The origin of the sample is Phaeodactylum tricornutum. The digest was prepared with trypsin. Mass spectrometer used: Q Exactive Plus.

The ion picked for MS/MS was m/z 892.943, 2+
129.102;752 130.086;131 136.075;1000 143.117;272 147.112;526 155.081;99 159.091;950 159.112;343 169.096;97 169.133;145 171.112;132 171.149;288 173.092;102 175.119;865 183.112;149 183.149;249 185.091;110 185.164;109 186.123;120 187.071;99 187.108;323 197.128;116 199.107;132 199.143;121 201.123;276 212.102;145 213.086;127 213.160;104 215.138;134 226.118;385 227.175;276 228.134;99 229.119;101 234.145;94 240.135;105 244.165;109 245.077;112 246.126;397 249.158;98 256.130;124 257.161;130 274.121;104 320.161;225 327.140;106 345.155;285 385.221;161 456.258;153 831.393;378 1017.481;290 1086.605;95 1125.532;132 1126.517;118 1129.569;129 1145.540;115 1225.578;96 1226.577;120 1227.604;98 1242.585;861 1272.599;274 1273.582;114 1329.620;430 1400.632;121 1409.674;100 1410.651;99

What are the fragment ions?
* 175.119 = y1
* 831.393 = y7
* 1017.481 = y8
* 1145.540 = y9
* 1242.585 = y10
* 1329.620 = y11
* 1400.632 = y12
* 199.143 = b2
* 385.221 = b3
* 456.258 = b4
* 1225.578 = y10-NH3
* 171.149 = a2
* 256.130 = internal-ASP
* 345.155 = internal-WAS
* 159.091 = imm(W)
* 1226.577 = y10-NH3 isotope

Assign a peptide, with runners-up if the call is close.
VVWASPQWAENNIDR, 99%

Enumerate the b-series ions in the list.
b2, b3 and b4.

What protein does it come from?
Uncharacterized protein (PHATRDRAFT_41042, B7GD49), residues 502 to 516.

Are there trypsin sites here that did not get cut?
No site was missed.